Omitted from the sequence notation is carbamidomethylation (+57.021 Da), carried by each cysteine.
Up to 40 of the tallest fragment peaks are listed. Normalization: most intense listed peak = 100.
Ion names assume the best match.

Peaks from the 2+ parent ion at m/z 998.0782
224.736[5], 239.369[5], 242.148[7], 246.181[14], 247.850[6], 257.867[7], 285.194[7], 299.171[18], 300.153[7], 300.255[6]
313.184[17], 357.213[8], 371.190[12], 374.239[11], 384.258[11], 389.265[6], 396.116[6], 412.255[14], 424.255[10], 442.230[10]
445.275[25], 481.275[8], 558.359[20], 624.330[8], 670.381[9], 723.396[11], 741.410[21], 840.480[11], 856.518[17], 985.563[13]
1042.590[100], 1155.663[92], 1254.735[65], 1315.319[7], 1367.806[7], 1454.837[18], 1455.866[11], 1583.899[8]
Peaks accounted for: 246.181 -> y2; 374.239 -> y3; 445.275 -> y4; 558.359 -> y5; 856.518 -> y8; 985.563 -> y9; 1042.590 -> y10; 1155.663 -> y11; 1254.735 -> y12; 1367.806 -> y13; 1454.837 -> y14; 1583.899 -> y15; 242.148 -> b3; 299.171 -> b4; 412.255 -> b5; 741.410 -> b8; 840.480 -> b9; 357.213 -> y3-NH3; 723.396 -> b8-H2O; 384.258 -> a5; 300.153 -> internal-GLE; 313.184 -> internal-LAQ; 371.190 -> internal-AGLE
Interpretation: VAAGLESLVLGEGQILAQVK - firm
Formula: C89H155N23O28 | Error: +0.3 ppm | Cleavages seen: 14 of 19 | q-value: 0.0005 | From protein: Glutamyl-tRNA reductase (hemA, B1XLK6) | Observed mass: 1994.142 Da | Order not fixed by the main ion series: V1-A3, G13-I15, V19-K20

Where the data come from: The study covers Synechococcus sp. and Picosynechococcus sp. PCC 7002. APEX2 proximity labelling was used to map the thylakoid lumen proteome of the cyanobacterium Synechococcus sp. PCC 7002. Biotinylated proteins from cells expressing lumen-targeted PsbU-APEX2 were compared with those from cells expressing cytoplasmic GFP-APEX2 (two independent samples each) by label-free proteomics. Sample details: strain: PCC 7002; material: cells; medium: A+ medium, 37 °C, continuous light; treatment: biotin-phenol 2.5 mM 30 min then H2O2 10 mM 1 min (APEX2 labelling); extract: streptavidin enrichment of biotinylated proteins, on-bead trypsin digest. Enzyme: trypsin. Instrument of acquisition: Q Exactive HF-X. The software merged each recognised isotope cluster into one peak at charge 1.